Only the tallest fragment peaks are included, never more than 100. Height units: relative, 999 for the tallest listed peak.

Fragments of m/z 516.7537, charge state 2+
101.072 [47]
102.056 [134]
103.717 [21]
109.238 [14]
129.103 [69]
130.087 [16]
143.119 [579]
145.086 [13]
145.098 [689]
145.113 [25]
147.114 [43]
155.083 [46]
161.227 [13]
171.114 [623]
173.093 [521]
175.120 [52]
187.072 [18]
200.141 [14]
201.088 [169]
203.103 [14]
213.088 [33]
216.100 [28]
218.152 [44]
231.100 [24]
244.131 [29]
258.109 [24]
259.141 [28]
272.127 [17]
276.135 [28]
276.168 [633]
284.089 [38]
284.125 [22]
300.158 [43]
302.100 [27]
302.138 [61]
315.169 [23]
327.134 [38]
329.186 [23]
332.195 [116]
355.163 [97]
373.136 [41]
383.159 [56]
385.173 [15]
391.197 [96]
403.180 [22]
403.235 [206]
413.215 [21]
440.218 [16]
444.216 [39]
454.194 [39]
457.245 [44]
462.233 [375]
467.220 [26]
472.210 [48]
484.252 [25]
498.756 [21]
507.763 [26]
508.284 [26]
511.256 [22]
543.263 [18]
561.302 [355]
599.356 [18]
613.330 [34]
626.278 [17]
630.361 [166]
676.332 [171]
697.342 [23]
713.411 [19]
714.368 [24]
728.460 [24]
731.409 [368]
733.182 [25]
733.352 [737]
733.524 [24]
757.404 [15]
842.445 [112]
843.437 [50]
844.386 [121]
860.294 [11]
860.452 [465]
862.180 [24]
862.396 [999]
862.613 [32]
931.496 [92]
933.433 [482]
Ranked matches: {"VAEGDVADTR": "secure, 99%"}
PTMs: none | Theoretical neutral mass: 1031.4884 Da | Share of listed intensity explained: 58% | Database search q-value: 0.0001 | From protein: Aldehyde dehydrogenase family (DEACI_1276, A0A8S0VWA3) | Species: Acididesulfobacillus acetoxydans | Observed mass: 1031.493 Da | Order taken from the database: none
Assigned peaks: 862.396 [y8], 733.352 [y7], 276.168 [y2], 171.114 [b2], 143.119 [a2], 933.433 [y9], 462.233 [y4], 561.302 [y5], 676.332 [y6], 201.088 [int(AE)], 102.056 [imm. E], 844.386 [y8-H2O], 391.197 [y3], 175.120 [y1], 472.210 [b5], 300.158 [b3], 373.136 [int(AEGD)], 454.194 [b5-H2O], 284.089 [int(EGD-H2O)], 259.141 [y2-NH3], 302.100 [int(EGD)], 467.220 [y9(2+)], 258.109 [int(AEG)], 187.072 [int(EG)], 272.127 [int(GDV)]
Looks chimeric with: TAETNLANAK, charge 2, m/z 516.77; its peaks: 147.114 [y1], 173.093 [b2], 218.152 [y2], 302.138 [b3], 332.195 [y3], 403.235 [y4], 630.361 [y6], 731.409 [y7], 860.452 [y8], 931.496 [y9]

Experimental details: Taxonomy: Acididesulfobacillus acetoxydans. Sample conditions: strain: DSM 29876; material: cells; medium: anoxic basal medium with glycerol and yeast extract; time: mid-exponential phase; treatment: sulfate as electron acceptor (20 mM sulfate). Enzyme used for proteolysis: trypsin. MS/MS on Orbitrap Exploris 480, fragmentation by HCD.